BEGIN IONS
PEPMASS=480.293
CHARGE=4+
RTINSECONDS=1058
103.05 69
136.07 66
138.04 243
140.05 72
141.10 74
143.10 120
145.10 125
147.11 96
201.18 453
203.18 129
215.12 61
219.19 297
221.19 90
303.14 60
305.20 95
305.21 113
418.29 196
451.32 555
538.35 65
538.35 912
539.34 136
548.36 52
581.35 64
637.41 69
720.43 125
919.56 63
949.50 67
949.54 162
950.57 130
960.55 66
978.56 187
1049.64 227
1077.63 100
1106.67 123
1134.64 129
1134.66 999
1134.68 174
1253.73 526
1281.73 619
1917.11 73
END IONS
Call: (+304.21)-LYRPGSVGFVSK(+304.21) [0.99]
Formula: C75[13C]14H144N22[15N]2O22
Labelled peaks: 136.07 [imm(Y)] | 305.21 [intact tag] | 418.29 [b1] | 451.32 [y1] | 538.35 [y2] | 581.35 [b2] | 637.41 [y3] | 720.43 [b3-NH3] | 950.57 [a6] | 960.55 [b6-H2O] | 978.56 [b6] | 1049.64 [a7] | 1077.63 [b7] | 1134.66 [b8] | 1253.73 [a9] | 1281.73 [b9]

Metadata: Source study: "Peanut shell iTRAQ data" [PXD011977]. Derived from Arachis hypogaea. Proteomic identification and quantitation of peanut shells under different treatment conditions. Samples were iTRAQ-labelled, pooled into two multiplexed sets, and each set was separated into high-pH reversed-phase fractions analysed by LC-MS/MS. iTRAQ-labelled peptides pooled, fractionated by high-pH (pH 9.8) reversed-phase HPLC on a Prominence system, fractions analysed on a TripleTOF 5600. Conditions of this sample: run type: fraction series; material: shell; extract: high-pH reversed-phase peptide fraction; itraq channels: mixed treatment conditions. Proteolytic enzyme: trypsin. Spectra from TripleTOF 5600.